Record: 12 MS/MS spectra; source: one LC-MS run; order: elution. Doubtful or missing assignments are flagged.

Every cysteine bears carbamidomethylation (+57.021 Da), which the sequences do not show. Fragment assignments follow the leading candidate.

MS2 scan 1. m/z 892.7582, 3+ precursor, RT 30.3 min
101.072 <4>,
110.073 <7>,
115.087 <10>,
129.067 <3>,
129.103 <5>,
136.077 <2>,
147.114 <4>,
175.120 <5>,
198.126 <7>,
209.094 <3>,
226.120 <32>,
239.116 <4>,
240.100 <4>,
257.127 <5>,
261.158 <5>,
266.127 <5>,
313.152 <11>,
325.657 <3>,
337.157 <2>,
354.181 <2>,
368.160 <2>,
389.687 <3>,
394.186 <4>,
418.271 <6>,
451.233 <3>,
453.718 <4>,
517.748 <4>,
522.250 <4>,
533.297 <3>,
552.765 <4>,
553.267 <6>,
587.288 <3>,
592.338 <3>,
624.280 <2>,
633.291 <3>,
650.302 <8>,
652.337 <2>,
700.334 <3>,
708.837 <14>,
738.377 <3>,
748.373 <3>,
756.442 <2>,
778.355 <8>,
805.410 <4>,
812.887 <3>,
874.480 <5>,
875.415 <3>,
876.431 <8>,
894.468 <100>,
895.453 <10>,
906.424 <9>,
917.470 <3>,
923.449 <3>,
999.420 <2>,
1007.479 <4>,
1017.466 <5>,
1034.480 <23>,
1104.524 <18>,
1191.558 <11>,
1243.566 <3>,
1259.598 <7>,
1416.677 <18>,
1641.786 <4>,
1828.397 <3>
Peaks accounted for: 147.11 y1 +K, 418.27 y4 +GTL, 533.30 y5 +D, 805.41 y8 +SNA, 1007.48 y10 +SD, 1104.52 y11 +P, 552.77 y11++, 1191.56 y12 +S, 1416.68 y14 +PQ, 708.84 y14++, 1641.79 y16 +PQ, 266.13 b2 +HQ, 394.19 b3 +Q, 522.25 b4 +Q, 650.30 b5 +Q, 325.66 b5++, 389.69 b6++ +Q, 906.42 b7 +Q, 453.72 b7++, 1034.48 b8 +Q, 517.75 b8++, 1259.60 b10 +PQ, 129.10 y1-H2O, 700.33 y14-NH3++, 812.89 y16-NH3++, 1017.47 b8-NH3, 198.13 int(QP-CO), 226.12 int(QP), 257.13 int(QQ), 313.15 int(PQS), 354.18 int(QQP), 451.23 int(QPQP), 101.07 imm. Q, 110.07 imm. H, 553.27 y11++ iso1
Peptide matches:
- HQQQQQQQPQPQSPSDSNADGTLK picked at isotope +1, very strong
Monoisotopic mass: 2674.2331 Da | Source protein: Guanine nucleotide-binding protein subunit alpha (GPA2, A0A1D8PJG1) | Residues: 55-78 | Residues whose order the peaks leave open: H1-Q2, P9-Q10, P11-Q12, S15-D16, S17-A19, G21-L23

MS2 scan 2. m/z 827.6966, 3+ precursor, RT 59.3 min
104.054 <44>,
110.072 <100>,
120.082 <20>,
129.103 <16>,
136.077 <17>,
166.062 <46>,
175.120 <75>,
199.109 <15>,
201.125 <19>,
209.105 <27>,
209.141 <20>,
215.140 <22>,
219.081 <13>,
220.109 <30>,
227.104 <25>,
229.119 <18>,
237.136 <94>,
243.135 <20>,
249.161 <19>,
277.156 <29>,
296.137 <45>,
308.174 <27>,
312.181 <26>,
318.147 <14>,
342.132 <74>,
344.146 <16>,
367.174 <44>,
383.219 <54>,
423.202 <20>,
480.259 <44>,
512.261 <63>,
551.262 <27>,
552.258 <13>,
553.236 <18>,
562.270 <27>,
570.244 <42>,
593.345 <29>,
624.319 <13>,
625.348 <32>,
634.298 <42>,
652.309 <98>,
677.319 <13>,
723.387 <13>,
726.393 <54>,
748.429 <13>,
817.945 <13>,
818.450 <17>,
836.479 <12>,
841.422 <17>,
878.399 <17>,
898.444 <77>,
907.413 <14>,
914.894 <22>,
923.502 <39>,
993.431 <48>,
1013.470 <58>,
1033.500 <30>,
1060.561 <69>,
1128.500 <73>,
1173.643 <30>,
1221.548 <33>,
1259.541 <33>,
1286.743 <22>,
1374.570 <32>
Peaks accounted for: 175.12 y1 +R, 312.18 y2 +H, 383.22 y3 +A, 512.26 y4 +E, 625.35 y5 +I, 726.39 y6 +T, 841.42 y7 +D, 898.44 y8 +G, 1013.47 y9 +D, 1128.50 y10 +D, 1259.54 y11 +M, 1374.57 y12 +D, 914.89 y16++, 237.14 b2 +VH, 308.17 b3 +A, 423.20 b4 +D, 551.26 b5 +Q, 652.31 b6 +T, 878.40 b8 +PE, 993.43 b9 +D, 1221.55 b11 +LD, 634.30 b6-H2O, 318.15 b6-NH3++, 209.14 a2, 199.11 int(TP), 201.13 int(DL-CO), 209.11 int(HA), 215.14 int(TI), 227.10 int(PE), 229.12 int(DL), 243.14 int(IE), 342.13 int(PED), 344.15 int(DLD), 570.24 int(PEDLD), 104.05 imm. M, 110.07 imm. H
Peptide matches:
- VHADQTPEDLDMDDGDTIEAHR picked at isotope +1, very strong
Monoisotopic mass: 2479.0558 Da | Source protein: SUMO family protein (SMT3, Q59W54) | Residues: 74-95 | Residues whose order the peaks leave open: V1-H2, P7-E8

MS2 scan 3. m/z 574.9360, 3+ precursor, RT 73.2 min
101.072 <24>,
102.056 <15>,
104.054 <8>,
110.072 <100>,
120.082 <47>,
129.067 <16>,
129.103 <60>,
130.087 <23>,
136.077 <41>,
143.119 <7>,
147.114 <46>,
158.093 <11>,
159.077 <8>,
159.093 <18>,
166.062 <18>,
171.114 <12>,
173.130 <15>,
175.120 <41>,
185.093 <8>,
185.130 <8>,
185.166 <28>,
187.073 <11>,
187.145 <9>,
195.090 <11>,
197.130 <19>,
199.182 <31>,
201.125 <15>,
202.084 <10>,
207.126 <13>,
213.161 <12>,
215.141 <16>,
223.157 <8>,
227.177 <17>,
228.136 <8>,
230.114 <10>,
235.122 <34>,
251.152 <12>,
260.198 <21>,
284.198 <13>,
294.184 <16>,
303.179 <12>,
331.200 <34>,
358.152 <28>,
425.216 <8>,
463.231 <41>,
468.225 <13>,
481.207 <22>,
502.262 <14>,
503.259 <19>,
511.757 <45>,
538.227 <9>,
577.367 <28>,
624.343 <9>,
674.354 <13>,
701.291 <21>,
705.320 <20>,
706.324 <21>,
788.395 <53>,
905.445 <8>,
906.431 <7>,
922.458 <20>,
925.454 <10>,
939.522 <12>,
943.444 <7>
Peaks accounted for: 175.12 y1 +R, 674.35 y5, 788.40 y6 +N, 925.45 y7 +H, 463.23 y7++, 511.76 y8++ +P, 358.15 b3 +YGH, 701.29 b6 +LDD, 158.09 y1-NH3, 481.21 int(HLDD), 101.07 imm. Q, 102.06 imm. E, 110.07 imm. H, 136.08 imm. Y
Peptide matches:
- YGHLDDPHNQEIER, strong
Monoisotopic mass: 1721.7758 Da | Error: +6.0 ppm | Source protein: Aconitate hydratase, mitochondrial (ACO1, P82611) | Residues: 68-81 | Cleavage: one end was not made by the enzyme | Residues whose order the peaks leave open: Y1-H3, L4-D6, Q10-E13

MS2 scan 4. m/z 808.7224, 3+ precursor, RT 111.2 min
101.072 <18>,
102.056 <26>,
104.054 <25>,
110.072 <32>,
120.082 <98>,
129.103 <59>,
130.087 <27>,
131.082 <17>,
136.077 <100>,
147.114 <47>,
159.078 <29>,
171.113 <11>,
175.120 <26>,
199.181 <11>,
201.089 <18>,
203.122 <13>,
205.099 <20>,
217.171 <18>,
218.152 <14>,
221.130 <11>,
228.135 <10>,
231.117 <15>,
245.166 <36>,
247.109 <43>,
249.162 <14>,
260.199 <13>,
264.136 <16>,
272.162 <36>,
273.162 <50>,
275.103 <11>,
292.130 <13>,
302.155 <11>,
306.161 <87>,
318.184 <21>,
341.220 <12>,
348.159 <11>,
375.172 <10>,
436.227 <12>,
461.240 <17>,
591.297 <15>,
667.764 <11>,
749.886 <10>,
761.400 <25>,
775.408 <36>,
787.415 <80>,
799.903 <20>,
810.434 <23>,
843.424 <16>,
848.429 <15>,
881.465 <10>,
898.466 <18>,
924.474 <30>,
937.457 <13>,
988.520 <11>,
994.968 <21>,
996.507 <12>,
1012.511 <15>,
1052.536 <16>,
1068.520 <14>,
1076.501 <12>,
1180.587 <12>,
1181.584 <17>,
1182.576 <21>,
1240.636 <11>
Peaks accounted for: 175.12 y1 +R, 306.16 y2 +M, 591.30 y5 +VAD, 761.40 y7 +GI, 898.47 y8 +H, 1012.51 y9 +N, 799.90 y15++, 843.42 y16++ +S, 937.46 y18++ +GM, 994.97 y19++ +N[Deamidated], 1076.50 y20++ +Y, 159.08 b2 +SA, 272.16 b3 +I, 131.08 a2, 341.22 int(GIVA), 104.05 imm. M, 110.07 imm. H, 136.08 imm. Y
Peptide matches:
- SAIYN[Deamidated]GMSTSGLDLNHGIVADMR picked at isotope +1, strong
Monoisotopic mass: 2422.1257 Da | Source protein: CCT-beta (CCT2, Q59YC4) | Residues: 461-483 | Residues whose order the peaks leave open: S1-A2, G6-M7, T9-L14, G17-I18, V19-D21

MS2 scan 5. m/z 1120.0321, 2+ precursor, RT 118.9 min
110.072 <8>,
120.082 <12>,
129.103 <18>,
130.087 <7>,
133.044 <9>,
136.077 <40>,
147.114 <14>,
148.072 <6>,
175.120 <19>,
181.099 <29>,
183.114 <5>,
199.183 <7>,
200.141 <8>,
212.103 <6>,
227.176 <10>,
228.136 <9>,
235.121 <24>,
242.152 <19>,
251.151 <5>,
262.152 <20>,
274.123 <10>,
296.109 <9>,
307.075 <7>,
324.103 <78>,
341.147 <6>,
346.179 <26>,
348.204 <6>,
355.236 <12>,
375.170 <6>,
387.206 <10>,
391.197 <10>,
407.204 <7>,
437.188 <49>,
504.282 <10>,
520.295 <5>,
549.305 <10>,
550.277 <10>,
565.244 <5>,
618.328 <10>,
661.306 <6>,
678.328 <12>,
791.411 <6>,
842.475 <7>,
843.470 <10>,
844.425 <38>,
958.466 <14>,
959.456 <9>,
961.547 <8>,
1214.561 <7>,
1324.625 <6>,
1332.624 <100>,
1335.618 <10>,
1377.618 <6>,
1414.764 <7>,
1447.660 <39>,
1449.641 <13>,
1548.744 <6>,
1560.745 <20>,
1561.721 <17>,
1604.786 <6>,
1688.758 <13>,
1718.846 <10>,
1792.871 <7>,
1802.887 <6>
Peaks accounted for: 175.12 y1 +R, 262.15 y2 +S, 391.20 y3 +E, 504.28 y4 +L, 618.33 y5 +N, 844.43 y7 +PE, 958.47 y8 +N, 1332.62 y11 +PNY, 1447.66 y12 +D, 1560.75 y13 +I, 324.10 b2 +YC, 437.19 b3 +I, 550.28 b4 +L, 678.33 b5 +Q, 791.41 b6 +I, 661.31 b5-NH3, 1377.62 b11-NH3, 296.11 a2, 199.18 int(IL-CO), 200.14 int(NL-CO), 212.10 int(PN), 227.18 int(IL), 228.14 int(NL), 242.15 int(LQ), 274.12 int(CI), 341.15 int(NPE), 355.24 int(ILQ), 375.17 int(PNY), 387.21 int(CIL), 133.04 imm. C(cam), 136.08 imm. Y
Peptide matches:
- YCILQIDPNYNPENLESR picked at isotope +1, very strong
Monoisotopic mass: 2237.0423 Da | Source protein: Bifunctional phosphoribosylaminoimidazolecarboxamide formyltransferase/IMP cyclohydrolase (ADE17, Q5A6R2) | Residues: 361-378 | Residues whose order the peaks leave open: Y1-C2, P8-Y10, P12-E13

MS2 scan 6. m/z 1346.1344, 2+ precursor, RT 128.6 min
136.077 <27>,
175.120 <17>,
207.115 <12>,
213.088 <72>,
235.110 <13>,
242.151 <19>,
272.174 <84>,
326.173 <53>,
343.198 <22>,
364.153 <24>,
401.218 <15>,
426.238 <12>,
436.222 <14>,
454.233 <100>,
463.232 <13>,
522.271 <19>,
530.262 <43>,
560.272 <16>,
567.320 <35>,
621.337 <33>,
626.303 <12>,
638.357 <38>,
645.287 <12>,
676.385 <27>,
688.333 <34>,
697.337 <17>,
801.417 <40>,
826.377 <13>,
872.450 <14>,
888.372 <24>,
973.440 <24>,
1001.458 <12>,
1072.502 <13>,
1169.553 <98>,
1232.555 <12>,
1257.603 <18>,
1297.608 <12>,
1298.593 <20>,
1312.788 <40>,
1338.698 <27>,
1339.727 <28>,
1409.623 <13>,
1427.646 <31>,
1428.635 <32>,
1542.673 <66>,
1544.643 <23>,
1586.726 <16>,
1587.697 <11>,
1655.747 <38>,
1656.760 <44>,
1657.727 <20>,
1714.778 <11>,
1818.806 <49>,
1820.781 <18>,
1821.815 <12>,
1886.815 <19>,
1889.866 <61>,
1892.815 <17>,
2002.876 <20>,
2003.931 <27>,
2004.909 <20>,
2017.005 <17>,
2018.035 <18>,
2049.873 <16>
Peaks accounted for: 175.12 y1 +R, 272.17 y2 +P, 401.22 y3 +E, 530.26 y4 +E, 645.29 y5 +D, 888.37 y7 +NE, 1001.46 y8 +L, 1072.50 y9 +A, 1169.55 y10 +P, 1298.59 y11 +E, 1427.65 y12 +E, 1542.67 y13 +D, 1655.75 y14 +L, 1818.81 y15 +Y, 1889.87 y16 +A, 235.11 b2 +AY, 560.27 b5 +PDL, 688.33 b6 +Q, 801.42 b7 +I, 872.45 b8 +A, 1409.62 y12-H2O, 207.12 a2, 213.09 int(PD), 242.15 int(LQ), 326.17 int(PDL), 454.23 int(PDLQ), 567.32 int(PDLQI), 638.36 int(PDLQIA), 136.08 imm. Y, 1656.76 y14 iso1
Peptide matches:
- AYPDLQIAYLDEEPALNEDEEPR picked at isotope +1, very strong
Monoisotopic mass: 2689.2395 Da | Source protein: 1,3-beta-glucan synthase (GSC1, A0A1D8PCT0) | Residues: 1027-1049 | Residues whose order the peaks leave open: A1-Y2, P3-L5, N17-E18

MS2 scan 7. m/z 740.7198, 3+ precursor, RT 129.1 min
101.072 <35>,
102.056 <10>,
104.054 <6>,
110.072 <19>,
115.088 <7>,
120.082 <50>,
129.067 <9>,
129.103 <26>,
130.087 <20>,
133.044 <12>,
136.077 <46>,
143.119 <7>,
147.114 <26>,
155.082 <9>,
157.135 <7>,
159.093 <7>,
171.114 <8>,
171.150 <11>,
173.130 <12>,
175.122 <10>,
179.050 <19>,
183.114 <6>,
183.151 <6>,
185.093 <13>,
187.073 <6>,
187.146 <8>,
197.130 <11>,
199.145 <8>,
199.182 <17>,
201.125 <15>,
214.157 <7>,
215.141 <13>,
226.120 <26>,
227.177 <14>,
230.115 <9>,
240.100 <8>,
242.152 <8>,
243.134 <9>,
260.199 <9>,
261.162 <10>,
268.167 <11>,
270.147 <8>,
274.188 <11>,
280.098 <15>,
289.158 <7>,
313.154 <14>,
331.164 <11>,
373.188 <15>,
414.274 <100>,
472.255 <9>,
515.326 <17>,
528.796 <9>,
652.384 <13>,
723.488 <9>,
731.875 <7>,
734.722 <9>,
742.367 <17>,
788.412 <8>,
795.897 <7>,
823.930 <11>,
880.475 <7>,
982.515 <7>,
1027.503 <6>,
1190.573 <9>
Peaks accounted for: 175.12 y1 +R, 274.19 y2 +V, 528.80 y9++, 731.88 y13++, 788.41 y14++ +L, 823.93 y15++ +A, 880.48 y16++ +L, 982.52 y18++ +GF, 240.10 b2-NH3, 101.07 a1, 734.72 p-H2O+++, 102.06 imm. E, 120.08 imm. F
Peptide matches:
- QQGFLALFSGDTGEIRPEVR, strong
Monoisotopic mass: 2219.1335 Da | Error: +1.8 ppm | Residues whose order the peaks leave open: G3-F4, F8-D11, T12-E18

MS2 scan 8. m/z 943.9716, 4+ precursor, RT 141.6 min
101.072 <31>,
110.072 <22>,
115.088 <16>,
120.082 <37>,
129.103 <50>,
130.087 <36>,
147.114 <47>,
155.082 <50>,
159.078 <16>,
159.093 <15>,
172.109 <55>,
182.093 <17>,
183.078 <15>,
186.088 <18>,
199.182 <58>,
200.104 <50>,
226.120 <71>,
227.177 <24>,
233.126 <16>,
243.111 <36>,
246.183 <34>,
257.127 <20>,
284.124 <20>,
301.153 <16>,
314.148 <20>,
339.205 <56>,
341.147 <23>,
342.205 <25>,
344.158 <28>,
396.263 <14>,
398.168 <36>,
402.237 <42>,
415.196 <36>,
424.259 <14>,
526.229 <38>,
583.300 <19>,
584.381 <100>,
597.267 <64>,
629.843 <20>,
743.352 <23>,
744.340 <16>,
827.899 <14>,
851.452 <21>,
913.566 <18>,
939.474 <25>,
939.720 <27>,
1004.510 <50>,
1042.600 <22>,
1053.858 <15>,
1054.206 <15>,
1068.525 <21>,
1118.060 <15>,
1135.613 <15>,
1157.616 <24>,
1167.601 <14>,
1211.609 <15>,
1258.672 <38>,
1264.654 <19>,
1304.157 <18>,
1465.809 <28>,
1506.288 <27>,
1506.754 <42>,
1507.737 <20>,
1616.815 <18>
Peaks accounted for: 147.11 y1 +K, 246.18 y2 +V, 584.38 y6, 1042.60 y10, 1157.62 y11 +D, 1258.67 y12 +T, 629.84 y12++, 1616.82 y16, 583.30 y17+++ +M, 1004.51 y27+++, 200.10 b2 +QA, 301.15 b3 +T, 415.20 b5 +GG, 129.10 y1-H2O, 130.09 y1-NH3, 182.09 b2-H2O, 183.08 b2-NH3, 284.12 b3-NH3, 341.15 b4-NH3, 398.17 b5-NH3, 526.23 b6-NH3, 597.27 b7-NH3, 743.35 b8-H2O, 744.34 b8-NH3, 101.07 a1, 172.11 a2, 939.47 p-NH3++++, 155.08 int(PG), 159.08 int(TG), 186.09 int(GQ), 199.18 int(LI-CO), 226.12 int(PQ), 227.18 int(LI), 243.11 int(GGQ), 257.13 int(GQA), 314.15 int(GGQA), 339.21 int(PQL), 344.16 int(TGGQ), 110.07 imm. H, 120.08 imm. F, 159.09 imm. W, 939.72 p-NH3++++ iso1
Peptide matches:
- QATGGQAFPQLIFDHWQVMSGDVTDENSKPGAIVK picked at isotope +1, moderate
- QATGGQAFPQ[Deamidated]LIFDHWQVMSGDVTDENSKPGAIVK, very weak
Source protein: Elongation factor 2 (EFT2, Q5A0M4) | Residues: 786-820

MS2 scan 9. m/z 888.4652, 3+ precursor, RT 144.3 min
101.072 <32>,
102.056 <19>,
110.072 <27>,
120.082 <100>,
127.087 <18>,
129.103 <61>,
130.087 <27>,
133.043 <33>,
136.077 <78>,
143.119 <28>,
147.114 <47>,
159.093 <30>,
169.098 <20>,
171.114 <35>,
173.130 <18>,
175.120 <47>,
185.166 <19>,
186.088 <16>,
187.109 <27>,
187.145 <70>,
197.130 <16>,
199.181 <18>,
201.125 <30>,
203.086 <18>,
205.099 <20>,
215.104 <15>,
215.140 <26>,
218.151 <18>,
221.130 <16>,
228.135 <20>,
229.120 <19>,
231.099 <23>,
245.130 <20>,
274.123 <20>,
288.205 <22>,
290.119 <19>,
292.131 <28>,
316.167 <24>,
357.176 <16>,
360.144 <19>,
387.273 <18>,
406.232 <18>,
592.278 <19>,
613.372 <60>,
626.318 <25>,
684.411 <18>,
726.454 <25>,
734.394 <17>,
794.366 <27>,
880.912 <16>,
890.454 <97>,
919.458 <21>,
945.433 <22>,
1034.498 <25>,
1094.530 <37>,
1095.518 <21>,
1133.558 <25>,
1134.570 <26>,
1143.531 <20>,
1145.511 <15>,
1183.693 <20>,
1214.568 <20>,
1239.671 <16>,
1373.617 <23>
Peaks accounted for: 175.12 y1 +R, 288.21 y2 +L, 387.27 y3 +V, 613.37 y5 +PE, 726.45 y6 +I, 215.14 b2 +TI, 197.13 b2-H2O, 187.15 a2, 357.18 int(LEN), 101.07 imm. Q, 102.06 imm. E, 133.04 imm. C(cam), 136.08 imm. Y
Peptide matches:
- TICCILENYQKEDGLVIPEVLR picked at isotope +1, strong
Monoisotopic mass: 2661.3506 Da | Source protein: Serine--tRNA ligase, cytoplasmic (SES1, Q9HGT6) | Residues: 411-432 | Residues whose order the peaks leave open: T1-I2, C3-V16, P18-E19

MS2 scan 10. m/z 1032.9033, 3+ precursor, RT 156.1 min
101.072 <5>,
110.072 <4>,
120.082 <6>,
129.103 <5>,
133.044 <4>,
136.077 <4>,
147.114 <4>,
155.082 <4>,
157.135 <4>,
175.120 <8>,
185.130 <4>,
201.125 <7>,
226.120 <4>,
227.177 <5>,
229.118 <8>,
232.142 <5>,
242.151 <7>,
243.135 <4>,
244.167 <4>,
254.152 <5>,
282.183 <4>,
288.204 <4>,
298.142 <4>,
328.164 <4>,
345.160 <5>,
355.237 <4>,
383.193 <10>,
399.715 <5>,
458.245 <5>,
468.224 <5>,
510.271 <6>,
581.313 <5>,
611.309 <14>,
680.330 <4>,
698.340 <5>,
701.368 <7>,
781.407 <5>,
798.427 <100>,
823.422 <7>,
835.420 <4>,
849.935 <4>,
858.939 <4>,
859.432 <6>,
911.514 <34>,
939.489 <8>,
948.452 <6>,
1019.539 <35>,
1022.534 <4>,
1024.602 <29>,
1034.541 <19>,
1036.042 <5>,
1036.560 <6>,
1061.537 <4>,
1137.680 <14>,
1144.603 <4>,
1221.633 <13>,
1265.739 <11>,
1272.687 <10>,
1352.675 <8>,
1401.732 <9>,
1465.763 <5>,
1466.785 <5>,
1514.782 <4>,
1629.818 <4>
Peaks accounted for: 175.12 y1 +R, 232.14 y2 +G, 701.37 y6, 798.43 y7 +P, 399.72 y7++, 911.51 y8 +I, 1024.60 y9 +I, 1137.68 y10 +L, 1265.74 y11 +Q, 185.13 b2 +AI, 345.16 b3 +C, 458.25 b4 +I, 823.42 b7 +LDH, 1019.54 b9 +PV, 510.27 b9++, 1272.69 b12 +PGV, 1401.73 b13 +E, 1629.82 b15 +LD, 858.94 b16++ +S, 1036.04 b19++ +LQL, 781.41 y7-NH3, 849.94 b16-H2O++, 157.14 a2, 155.08 int(PG), 201.13 int(SL), 226.12 int(PQ), 227.18 int(IL), 229.12 int(LD), 242.15 int(LQ), 243.14 int(EL), 254.15 int(VPG), 355.24 int(LQL), 383.19 int(PGVE), 468.22 int(PQNQ), 611.31 int(PGVELD), 101.07 imm. Q, 110.07 imm. H, 133.04 imm. C(cam)
Peptide matches:
- AICILDHPVPGVELDSLQLIIPQNQVGR picked at isotope +2, very strong
Monoisotopic mass: 3093.6645 Da | Source protein: Rab GDP dissociation inhibitor (GDI1, A0A1D8PFX8) | Residues: 304-331 | Residues whose order the peaks leave open: A1-I2, L5-H7, P8-V9, P10-V12, L14-D15, Q23-V26

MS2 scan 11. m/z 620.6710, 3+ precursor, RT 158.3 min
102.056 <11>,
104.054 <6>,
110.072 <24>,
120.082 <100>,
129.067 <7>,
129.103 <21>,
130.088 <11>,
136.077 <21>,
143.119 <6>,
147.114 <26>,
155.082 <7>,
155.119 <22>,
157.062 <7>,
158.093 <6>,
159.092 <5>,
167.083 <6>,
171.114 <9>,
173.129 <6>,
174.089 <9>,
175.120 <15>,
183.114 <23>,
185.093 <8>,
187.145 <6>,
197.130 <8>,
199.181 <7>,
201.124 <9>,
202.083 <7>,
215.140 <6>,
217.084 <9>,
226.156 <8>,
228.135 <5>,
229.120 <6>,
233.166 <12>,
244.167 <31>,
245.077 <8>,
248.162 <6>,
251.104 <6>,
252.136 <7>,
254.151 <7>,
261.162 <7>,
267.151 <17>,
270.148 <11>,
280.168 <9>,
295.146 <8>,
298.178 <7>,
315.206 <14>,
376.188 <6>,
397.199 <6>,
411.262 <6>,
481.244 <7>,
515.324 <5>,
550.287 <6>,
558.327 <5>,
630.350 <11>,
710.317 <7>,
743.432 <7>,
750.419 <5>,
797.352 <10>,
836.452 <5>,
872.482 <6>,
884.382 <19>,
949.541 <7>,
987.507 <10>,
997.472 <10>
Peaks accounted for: 147.11 y1 +K, 244.17 y2 +P, 315.21 y3 +A, 515.32 y5 +SI, 630.35 y6 +D, 743.43 y7 +I, 202.08 b2 +NS, 872.48 b8, 987.51 b9 +D, 129.10 y1-H2O, 130.09 y1-NH3, 226.16 y2-H2O, 298.18 y3-NH3, 411.26 y4-NH3, 481.24 b5-H2O, 174.09 a2, 376.19 int(FID), 102.06 imm. E, 120.08 imm. F
Peptide matches:
- NSPSIIFIDEIDSIAPK picked at isotope +1, very strong
Monoisotopic mass: 1857.9724 Da | Source protein: AAA family ATPase (CDC48, Q59WG3) | Residues: 307-323 | Residues whose order the peaks leave open: N1-S2, P3-I8, S13-I14

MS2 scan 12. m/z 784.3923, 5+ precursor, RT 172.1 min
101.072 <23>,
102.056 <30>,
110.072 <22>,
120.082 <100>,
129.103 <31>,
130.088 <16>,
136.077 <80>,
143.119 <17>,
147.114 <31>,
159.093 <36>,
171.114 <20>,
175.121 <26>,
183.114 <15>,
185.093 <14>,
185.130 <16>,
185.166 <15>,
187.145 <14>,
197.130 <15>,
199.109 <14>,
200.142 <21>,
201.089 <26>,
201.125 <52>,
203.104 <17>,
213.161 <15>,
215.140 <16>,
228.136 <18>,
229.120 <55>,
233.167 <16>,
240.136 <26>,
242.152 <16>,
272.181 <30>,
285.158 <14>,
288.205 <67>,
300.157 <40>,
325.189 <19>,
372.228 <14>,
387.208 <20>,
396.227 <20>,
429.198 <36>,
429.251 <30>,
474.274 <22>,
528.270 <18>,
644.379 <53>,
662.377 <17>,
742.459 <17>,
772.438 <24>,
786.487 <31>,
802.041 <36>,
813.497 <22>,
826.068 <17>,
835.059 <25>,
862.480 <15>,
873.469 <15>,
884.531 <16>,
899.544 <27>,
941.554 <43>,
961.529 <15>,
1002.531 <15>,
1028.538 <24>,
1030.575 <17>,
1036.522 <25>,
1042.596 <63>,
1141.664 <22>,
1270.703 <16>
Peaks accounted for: 175.12 y1 +R, 288.21 y2 +L, 474.27 y4 +AD, 644.38 y6 +GL, 772.44 y7 +Q, 1002.53 y9 +TE, 835.06 b23+++, 101.07 imm. Q, 102.06 imm. E, 110.07 imm. H
Peptide matches:
- VDPTGLSCIVPMASHVDQTEHDLDVVVTEQGLADLR picked at isotope +1, weak

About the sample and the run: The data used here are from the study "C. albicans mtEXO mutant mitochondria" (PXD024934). Sample from Candida albicans. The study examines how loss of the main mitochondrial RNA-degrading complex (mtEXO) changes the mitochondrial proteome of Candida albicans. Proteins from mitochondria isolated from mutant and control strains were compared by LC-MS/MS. Sample conditions: material: isolated mitochondria; extract: FASP trypsin digest. The sample was digested using trypsin. Setup: LTQ Orbitrap Elite, HCD.